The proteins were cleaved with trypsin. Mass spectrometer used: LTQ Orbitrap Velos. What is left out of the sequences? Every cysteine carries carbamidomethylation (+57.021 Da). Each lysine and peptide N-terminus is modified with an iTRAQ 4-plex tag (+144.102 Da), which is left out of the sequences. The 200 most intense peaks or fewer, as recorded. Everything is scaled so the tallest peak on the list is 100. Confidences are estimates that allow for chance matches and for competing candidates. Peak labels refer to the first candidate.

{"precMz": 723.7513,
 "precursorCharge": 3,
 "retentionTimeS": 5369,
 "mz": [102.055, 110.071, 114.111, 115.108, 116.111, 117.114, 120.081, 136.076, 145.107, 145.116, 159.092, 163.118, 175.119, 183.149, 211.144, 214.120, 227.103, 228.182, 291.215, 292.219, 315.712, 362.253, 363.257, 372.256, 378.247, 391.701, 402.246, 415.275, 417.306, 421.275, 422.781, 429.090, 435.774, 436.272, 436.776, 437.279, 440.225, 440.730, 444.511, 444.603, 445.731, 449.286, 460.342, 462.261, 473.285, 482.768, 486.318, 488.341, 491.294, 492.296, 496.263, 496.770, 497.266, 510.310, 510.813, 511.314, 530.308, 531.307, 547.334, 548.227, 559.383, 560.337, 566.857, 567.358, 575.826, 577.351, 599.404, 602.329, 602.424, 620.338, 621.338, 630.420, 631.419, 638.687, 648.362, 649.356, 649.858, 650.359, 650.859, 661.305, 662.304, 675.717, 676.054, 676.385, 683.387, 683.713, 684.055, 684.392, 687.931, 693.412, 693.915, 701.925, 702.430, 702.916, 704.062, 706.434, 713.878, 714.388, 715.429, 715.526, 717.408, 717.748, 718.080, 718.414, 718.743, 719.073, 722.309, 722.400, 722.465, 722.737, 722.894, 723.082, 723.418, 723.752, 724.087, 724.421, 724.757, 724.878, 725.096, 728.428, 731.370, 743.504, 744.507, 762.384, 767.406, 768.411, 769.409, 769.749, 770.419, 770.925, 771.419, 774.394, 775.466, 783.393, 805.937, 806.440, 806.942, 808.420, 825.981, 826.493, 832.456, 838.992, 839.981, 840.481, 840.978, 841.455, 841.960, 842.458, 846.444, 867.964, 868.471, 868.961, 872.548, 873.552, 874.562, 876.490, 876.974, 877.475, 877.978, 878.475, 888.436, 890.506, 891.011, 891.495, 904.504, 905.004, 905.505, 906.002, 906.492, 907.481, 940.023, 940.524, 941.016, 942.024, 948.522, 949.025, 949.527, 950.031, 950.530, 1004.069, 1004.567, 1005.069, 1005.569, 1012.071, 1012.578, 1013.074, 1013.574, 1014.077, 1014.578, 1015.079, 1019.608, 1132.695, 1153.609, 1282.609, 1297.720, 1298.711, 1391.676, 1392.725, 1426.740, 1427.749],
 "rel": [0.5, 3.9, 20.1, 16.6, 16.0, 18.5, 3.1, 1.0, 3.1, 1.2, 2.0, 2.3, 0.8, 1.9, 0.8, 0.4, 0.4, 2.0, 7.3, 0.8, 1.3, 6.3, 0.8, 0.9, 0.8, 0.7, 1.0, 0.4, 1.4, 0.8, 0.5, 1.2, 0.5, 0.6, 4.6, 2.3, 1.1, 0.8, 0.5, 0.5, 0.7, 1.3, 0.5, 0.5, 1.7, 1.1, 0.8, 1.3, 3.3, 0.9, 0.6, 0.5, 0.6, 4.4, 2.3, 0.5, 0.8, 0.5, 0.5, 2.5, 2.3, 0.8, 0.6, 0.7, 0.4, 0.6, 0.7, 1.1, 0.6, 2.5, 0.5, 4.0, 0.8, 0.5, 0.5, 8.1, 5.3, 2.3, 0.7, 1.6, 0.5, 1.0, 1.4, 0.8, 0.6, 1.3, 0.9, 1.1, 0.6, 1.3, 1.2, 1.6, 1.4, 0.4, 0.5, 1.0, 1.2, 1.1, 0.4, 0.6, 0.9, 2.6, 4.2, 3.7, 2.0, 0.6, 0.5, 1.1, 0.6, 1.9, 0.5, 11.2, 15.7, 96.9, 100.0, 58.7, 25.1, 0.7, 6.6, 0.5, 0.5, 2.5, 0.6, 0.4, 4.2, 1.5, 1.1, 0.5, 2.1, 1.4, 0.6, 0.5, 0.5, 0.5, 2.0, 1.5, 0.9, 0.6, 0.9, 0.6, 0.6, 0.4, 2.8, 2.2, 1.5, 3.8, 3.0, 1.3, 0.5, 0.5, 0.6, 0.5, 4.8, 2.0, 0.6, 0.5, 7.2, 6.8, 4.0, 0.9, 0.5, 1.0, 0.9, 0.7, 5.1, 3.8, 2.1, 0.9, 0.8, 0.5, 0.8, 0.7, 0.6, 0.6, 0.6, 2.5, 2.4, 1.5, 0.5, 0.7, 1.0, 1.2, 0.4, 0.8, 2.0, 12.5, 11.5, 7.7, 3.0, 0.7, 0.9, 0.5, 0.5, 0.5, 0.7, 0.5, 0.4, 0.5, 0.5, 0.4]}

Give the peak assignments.
imm. E at 102.06 | reporter at 114.11 | reporter at 115.11 | reporter at 116.11 | reporter at 117.11 | imm. F at 120.08 | internal AAA at 214.12 | y1 at 291.22 | y1 13C at 292.22 | b4²⁺ at 315.71 | y2 at 362.25 | y2 13C at 363.26 | b5²⁺ at 372.26 | b1 at 417.31 | b6²⁺ at 436.78 | b6²⁺ 13C at 437.28 | y6²⁺ at 462.26 | y3-H2O at 473.29 | b2 at 488.34 | y3 at 491.29 | y3 13C at 492.30 | b7²⁺ at 510.31 | b7²⁺ 13C at 510.81 | b7²⁺ 13C2 at 511.31 | internal FLNR at 531.31 | b3 at 559.38 | b8²⁺ at 566.86 | b8²⁺ 13C at 567.36 | y8²⁺ at 575.83 | y4-H2O at 602.33 | a4 at 602.42 | y4 at 620.34 | y4 13C at 621.34 | b4 at 630.42 | b4 13C at 631.42 | y9²⁺ at 649.36 | y9²⁺ 13C at 649.86 | y9²⁺ 13C2 at 650.36 | y9²⁺ 13C3 at 650.86 | b10-NH3²⁺ at 693.41 | b10-NH3²⁺ 13C at 693.92 | b10²⁺ at 701.93 | b10²⁺ 13C at 702.43 | y10²⁺ at 713.88 | precursor-H2O³⁺ at 717.75 | precursor-NH3³⁺ at 718.08 | precursor-NH3³⁺ 13C at 718.41 | precursor-NH3³⁺ 13C2 at 718.74 | precursor-NH3³⁺ 13C3 at 719.07 | precursor³⁺ at 723.75 | precursor³⁺ 13C at 724.09 | precursor³⁺ 13C2 at 724.42 | precursor³⁺ 13C3 at 724.76 | b5 at 743.50 | b5 13C at 744.51 | y5 at 767.41 | y5 13C at 768.41 | y5 13C2 at 769.41 | y11²⁺ at 770.42 | y11²⁺ 13C at 770.93 | b11²⁺ at 775.47 | y12²⁺ at 805.94 | y12²⁺ 13C at 806.44 | y12²⁺ 13C2 at 806.94 | y13-H2O²⁺ at 832.46 | b12²⁺ at 839.98 | b12²⁺ 13C at 840.48 | b12²⁺ 13C2 at 840.98 | y13²⁺ at 841.46 | y13²⁺ 13C at 841.96 | y13²⁺ 13C2 at 842.46 | y14-H2O²⁺ at 867.96 | y14-NH3²⁺ at 868.47 | b6 at 872.55 | b6 13C at 873.55 | b6 13C2 at 874.56 | y14²⁺ at 876.97 | y14²⁺ 13C at 877.48 | y14²⁺ 13C2 at 877.98 | y14²⁺ 13C3 at 878.48 | b13²⁺ at 904.50 | b13²⁺ 13C at 905.00 | b13²⁺ 13C2 at 905.51 | b13²⁺ 13C3 at 906.00 | y6-NH3 at 906.49 | b14²⁺ at 940.02 | b14²⁺ 13C at 940.52 | b7 at 1019.61 | b8 at 1132.70 | y10 at 1426.74 | y10 13C at 1427.75

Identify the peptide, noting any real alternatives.
#1 KAAALEFLNRFEEAK 99%

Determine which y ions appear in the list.
y1, y2, y3, y4, y5, y6, y8, y9, y10, y11, y12, y13 and y14.

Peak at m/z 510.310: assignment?
mz=510.310; ion=b7²⁺; description=the first 7 residues (KAAALEF), charge 2+

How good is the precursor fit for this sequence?
Computed m/z 723.7512, giving +0.1 ppm error.